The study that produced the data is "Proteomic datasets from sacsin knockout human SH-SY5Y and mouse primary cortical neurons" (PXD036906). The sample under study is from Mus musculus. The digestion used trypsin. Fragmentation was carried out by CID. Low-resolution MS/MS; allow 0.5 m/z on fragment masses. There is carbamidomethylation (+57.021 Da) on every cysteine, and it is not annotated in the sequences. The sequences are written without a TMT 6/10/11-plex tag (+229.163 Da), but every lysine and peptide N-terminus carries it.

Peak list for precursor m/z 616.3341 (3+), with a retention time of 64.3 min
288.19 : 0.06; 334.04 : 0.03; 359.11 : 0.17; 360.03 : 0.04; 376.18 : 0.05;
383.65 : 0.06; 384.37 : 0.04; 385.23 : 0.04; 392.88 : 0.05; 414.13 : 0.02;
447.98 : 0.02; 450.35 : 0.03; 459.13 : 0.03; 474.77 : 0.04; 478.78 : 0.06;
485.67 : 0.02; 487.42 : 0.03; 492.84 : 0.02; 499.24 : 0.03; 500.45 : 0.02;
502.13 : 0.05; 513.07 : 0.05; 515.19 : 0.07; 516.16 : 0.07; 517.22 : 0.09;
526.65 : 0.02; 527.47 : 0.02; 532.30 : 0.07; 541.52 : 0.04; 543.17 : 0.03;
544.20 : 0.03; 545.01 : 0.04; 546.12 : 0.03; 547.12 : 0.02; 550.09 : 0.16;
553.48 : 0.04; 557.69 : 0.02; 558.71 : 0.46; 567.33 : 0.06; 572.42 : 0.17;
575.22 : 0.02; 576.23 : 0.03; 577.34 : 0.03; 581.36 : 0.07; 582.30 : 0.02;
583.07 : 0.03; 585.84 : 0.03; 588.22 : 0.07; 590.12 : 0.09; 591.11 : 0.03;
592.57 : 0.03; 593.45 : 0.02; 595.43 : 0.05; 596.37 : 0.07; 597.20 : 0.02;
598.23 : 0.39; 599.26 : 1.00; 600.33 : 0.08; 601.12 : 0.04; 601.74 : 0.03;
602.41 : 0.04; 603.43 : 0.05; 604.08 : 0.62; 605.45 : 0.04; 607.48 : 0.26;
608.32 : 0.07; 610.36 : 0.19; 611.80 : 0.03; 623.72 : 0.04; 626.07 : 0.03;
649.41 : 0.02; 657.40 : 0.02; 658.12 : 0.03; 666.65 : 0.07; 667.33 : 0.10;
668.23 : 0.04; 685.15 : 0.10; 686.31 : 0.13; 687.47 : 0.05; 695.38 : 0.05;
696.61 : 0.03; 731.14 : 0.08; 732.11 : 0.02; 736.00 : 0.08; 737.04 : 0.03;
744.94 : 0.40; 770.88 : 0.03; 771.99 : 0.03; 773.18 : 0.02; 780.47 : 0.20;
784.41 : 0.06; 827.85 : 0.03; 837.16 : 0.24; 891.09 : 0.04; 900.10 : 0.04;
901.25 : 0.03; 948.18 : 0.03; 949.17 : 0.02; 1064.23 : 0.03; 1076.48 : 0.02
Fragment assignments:
- y3+ +ALR, 359.11
- y5+ +GV, 515.19
- b3+ +VAV, 499.24
- b4+ +V, 598.23
- b5+ +S, 685.15
- b6+ +V, 784.41
- b9++ +DGC, 558.71
- b13++, 744.94
- b14++ +A, 780.47
- b15++ +L, 837.16
- y6-NH3+, 599.26
- b5-H2O+, 667.33
- b12-H2O++, 686.31
- b13-H2O++, 736.00
- b9-H2O++ or b9-NH3++, 550.09
- precursor-H2O+++, 610.36
- y3+ isotope, 360.03
- y6-NH3+ isotope, 600.33
- b5-H2O+ isotope, 668.23
Candidate peptides:
1. VAVVSVDGCDTGVALR (prob. 0.99)
Formula: C75[13C]4H136N21[15N]O26S | Share of listed intensity explained: 49% | Bond coverage: 9 of 15 | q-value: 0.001